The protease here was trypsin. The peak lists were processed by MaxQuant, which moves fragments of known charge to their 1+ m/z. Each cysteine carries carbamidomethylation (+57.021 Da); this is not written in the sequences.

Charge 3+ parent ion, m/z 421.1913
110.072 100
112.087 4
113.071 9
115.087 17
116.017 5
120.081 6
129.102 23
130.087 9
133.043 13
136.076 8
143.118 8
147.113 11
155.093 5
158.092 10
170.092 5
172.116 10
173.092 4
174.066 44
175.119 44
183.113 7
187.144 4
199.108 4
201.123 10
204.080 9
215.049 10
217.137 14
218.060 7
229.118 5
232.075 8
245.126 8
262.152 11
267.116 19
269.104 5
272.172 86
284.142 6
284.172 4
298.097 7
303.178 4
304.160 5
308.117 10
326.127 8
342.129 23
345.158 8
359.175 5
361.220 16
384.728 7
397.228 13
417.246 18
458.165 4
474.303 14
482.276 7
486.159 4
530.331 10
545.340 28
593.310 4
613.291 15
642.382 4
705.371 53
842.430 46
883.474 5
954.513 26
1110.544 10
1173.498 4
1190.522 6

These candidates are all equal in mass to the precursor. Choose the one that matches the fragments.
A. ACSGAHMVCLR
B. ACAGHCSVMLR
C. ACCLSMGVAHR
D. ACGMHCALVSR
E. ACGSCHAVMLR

Option: D; peptide: ACGMHCALVSR.

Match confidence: almost certain, 99%
Interpreted peaks: 110.072 (imm H) | 705.371 (y6) | 842.430 (y7) | 175.119 (y1) | 545.340 (y5) | 361.220 (y3) | 474.303 (y4) | 133.043 (imm C(cam)) | 262.152 (y2) | 158.092 (y1-NH3) | 204.080 (a2) | 232.075 (b2) | 326.127 (int GMH) | 345.158 (int CAL) | 245.126 (y2-NH3) | 1190.522 (y10) | 486.159 (int CGMH) | 112.087 (imm R-NH3) | 1173.498 (y10-NH3)